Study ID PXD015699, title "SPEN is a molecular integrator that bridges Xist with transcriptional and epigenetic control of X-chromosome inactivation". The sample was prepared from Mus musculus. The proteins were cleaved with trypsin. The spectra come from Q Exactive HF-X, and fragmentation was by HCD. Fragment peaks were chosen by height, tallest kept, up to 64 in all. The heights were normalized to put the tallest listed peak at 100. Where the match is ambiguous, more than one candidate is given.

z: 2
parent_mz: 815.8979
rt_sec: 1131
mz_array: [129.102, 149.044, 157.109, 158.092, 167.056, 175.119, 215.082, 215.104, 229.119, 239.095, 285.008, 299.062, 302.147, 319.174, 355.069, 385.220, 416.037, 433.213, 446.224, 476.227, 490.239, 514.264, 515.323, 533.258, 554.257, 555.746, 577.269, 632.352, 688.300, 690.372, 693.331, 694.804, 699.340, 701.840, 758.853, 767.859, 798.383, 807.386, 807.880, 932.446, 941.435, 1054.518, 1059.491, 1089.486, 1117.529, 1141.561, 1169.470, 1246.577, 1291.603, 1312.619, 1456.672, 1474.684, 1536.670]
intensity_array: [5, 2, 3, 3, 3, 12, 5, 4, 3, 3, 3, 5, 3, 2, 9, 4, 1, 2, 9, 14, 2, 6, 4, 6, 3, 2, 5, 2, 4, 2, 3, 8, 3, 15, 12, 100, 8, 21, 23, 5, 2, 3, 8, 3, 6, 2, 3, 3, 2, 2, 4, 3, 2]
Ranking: {"VEREGQGQGLSGNSGR": "confident"}
Elemental formula: C63H107N25O26; Theoretical neutral mass: 1629.7819 Da; Error: -0.4 ppm; Intensity explained: 31%; Protein: Protein Shroom3 (Shroom3, Q9QXN0); Residues: 641-656; Observed mass: 1629.781 Da
Identified fragments:
y1-H2O	157.109
y1-NH3	158.092
y1	175.119
b2	229.119
y3-NH3	302.147
y3	319.174
b3	385.220
y4	433.213
y5	490.239
b4	514.264
b5-NH3	554.257
y6	577.269
y14-NH3++	693.331
b6	699.340
y14++	701.840
p-NH3++	807.386
y10	932.446
b9	941.435
b10	1054.518
y12	1117.529
b11	1141.561
y13	1246.577
b13	1312.619
b15	1456.672